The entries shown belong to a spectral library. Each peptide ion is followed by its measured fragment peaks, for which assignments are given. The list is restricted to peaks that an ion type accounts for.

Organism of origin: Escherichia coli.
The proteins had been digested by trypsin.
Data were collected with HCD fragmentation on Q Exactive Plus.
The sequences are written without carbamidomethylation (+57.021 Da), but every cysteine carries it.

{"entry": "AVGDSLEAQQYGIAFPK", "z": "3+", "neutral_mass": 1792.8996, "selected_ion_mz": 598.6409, "mz_array": [244.166, 143.118, 632.376, 136.076, 795.440, 171.113, 391.233, 462.272, 923.494, 672.318, 200.103, 129.103, 226.155, 1122.596, 201.124, 906.471, 1051.561, 260.087, 242.149, 1034.532, 575.354, 543.278, 1251.634, 999.474, 173.128, 147.112, 525.271, 743.359, 343.161, 1105.566, 871.414, 389.218, 725.349], "intensity_array": [999, 990, 761, 736, 603, 346, 335, 322, 236, 220, 186, 183, 163, 155, 149, 144, 139, 120, 101, 101, 100, 98, 94, 94, 92, 89, 86, 82, 80, 41, 40, 32, 32], "ion": ["y2", "a2", "y6", "imm. Y", "y7", "b2", "y3", "y4", "y8", "b7", "internal AQ", "y1-18", "y2-18", "y10", "internal SL", "y8-17", "y9", "internal GDS", "internal GIA", "y9-17", "y5", "b6", "y11", "b10", "internal SL-28", "y1", "b6-18", "b8", "b4", "y10-17", "b9", "internal GIAF", "b8-18"]}
Match confidence: 0.99

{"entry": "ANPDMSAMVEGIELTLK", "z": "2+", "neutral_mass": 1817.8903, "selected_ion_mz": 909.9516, "mz_array": [1290.694, 1132.626, 902.519, 1001.586, 773.475, 1203.659, 817.410, 186.087, 344.126, 1421.736, 361.243, 502.196, 603.371, 474.327, 1536.775, 431.157, 633.236, 512.180, 169.061, 398.166], "intensity_array": [999, 969, 947, 892, 719, 613, 575, 396, 392, 341, 288, 270, 268, 247, 226, 217, 210, 166, 155, 153], "ion": ["y12", "y10", "y8", "y9", "y7", "y11", "y15(2+)", "b2", "internal PDM", "y13", "y3", "internal PDMSA", "y5", "y4", "y14", "internal PDMS", "internal PDMSAM", "b5-17", "b2-17", "b4"]}
Match confidence: 0.99